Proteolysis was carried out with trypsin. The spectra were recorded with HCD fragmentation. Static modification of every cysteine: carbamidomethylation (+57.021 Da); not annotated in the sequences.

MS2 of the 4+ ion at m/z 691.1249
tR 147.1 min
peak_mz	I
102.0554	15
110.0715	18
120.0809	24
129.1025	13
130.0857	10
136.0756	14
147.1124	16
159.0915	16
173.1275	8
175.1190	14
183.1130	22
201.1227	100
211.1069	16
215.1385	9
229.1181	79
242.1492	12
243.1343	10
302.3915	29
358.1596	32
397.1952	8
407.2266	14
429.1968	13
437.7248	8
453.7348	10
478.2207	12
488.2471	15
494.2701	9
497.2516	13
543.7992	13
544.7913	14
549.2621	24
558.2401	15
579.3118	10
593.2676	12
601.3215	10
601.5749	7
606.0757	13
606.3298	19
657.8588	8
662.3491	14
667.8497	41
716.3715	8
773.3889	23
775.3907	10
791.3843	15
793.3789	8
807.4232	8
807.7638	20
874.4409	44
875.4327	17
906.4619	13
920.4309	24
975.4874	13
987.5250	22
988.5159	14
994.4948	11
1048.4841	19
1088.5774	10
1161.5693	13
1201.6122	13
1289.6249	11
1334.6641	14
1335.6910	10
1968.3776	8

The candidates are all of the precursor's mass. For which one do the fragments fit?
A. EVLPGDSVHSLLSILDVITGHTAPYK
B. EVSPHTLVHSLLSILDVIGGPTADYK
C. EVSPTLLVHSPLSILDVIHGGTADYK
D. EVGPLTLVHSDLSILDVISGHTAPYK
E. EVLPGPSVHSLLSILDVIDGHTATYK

A
Matching the b and y ions to the spectrum gives 16 for A, 2 for B, 2 for C, 7 for D and 3 for E.

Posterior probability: 0.99
Assignments: 102.0554 [a1] | 110.0715 [immonium H] | 129.1025 [y1-H2O] | 130.0857 [y1-NH3] | 136.0756 [immonium Y] | 147.1124 [y1] | 201.1227 [a2] | 211.1069 [b2-H2O] | 215.1385 [internal IT] | 229.1181 [b2] | 407.2266 [y3] | 437.7248 [y8²⁺] | 494.2701 [y9²⁺] | 543.7992 [y10²⁺] | 579.3118 [y5] | 593.2676 [internal PGDSVH] | 601.3215 [y11²⁺] | 657.8588 [y12²⁺] | 667.8497 [b13²⁺] | 716.3715 [y6] | 773.3889 [y7] | 807.4232 [y23³⁺] | 807.7638 [y23³⁺+i] | 874.4409 [y8] | 875.4327 [y8+i] | 987.5250 [y9] | 988.5159 [y9+i] | 1201.6122 [y11]